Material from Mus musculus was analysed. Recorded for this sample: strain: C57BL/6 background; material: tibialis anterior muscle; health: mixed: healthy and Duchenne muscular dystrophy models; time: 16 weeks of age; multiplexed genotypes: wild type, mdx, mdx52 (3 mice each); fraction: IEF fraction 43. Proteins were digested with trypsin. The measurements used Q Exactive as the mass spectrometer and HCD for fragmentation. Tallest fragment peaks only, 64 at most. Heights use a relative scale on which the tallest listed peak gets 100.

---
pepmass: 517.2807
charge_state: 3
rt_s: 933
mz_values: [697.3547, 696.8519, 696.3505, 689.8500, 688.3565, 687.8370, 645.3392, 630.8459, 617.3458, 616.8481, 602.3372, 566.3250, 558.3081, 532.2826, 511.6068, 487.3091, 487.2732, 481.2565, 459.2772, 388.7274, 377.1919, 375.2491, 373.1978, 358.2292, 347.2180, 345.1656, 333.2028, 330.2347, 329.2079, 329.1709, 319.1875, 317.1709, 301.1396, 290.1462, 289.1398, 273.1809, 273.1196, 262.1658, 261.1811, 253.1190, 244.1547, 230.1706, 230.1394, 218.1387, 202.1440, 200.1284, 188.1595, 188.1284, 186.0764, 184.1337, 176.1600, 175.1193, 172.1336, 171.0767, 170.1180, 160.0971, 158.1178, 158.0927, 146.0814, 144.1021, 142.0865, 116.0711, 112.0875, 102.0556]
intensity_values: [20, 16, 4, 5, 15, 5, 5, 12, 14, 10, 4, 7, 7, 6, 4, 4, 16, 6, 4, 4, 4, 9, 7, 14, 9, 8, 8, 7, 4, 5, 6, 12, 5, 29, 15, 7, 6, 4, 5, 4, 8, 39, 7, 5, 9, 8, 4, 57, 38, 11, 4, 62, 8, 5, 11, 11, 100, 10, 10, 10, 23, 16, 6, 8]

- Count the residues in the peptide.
  Number of residues: 9.

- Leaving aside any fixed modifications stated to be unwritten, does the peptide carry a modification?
  Yes. To report: a TMT 6/10/11-plex tag on the N-terminus and a TMT 6/10/11-plex tag on K6.

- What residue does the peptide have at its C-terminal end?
  R, that is, arginine.

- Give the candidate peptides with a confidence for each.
  [TMT6plex]-QEASEK[TMT6plex]EDR
Confidence: 99%

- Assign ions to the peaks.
  175.1193 is y1 | 290.1462 is y2 | 388.7274 is y4²⁺ | 532.2826 is y7²⁺ | 358.2292 is b1 | 487.2732 is b2 | 558.3081 is b3 | 645.3392 is b4 | 566.3250 is b6²⁺ | 630.8459 is b7²⁺ | 688.3565 is b8²⁺ | 158.0927 is y1-NH3 | 273.1196 is y2-NH3 | 330.2347 is a1 | 459.2772 is a2 | 617.3458 is a4 | 511.6068 is precursor-NH3³⁺ | 602.3372 is int K[TMT6plex]ED | 102.0556 is imm(E) | 112.0875 is imm(R-NH3) | 230.1706 is whole tag

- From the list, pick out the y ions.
  y1, y2, y4 and y7.